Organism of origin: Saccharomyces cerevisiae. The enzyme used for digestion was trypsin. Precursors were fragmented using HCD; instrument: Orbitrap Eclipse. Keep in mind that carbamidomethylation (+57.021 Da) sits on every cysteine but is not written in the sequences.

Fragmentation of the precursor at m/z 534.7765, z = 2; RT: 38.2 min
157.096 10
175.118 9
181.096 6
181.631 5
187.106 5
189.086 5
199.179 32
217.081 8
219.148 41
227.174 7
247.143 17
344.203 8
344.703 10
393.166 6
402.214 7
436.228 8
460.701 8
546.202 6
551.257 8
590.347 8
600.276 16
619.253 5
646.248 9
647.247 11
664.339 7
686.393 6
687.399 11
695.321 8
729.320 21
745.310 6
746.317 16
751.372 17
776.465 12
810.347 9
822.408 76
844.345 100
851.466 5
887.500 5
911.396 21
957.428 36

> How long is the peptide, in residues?
9 residues in total.

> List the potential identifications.
1. FVASIDFNR, 99%

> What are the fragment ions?
822.408 = y7, 219.148 = a2, 247.143 = b2, 751.372 = y6, 175.118 = y1, 551.257 = y4, 436.228 = y3, 664.339 = y5

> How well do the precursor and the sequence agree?
Referenced to the computed m/z of 534.7773, the error is -1.4 ppm.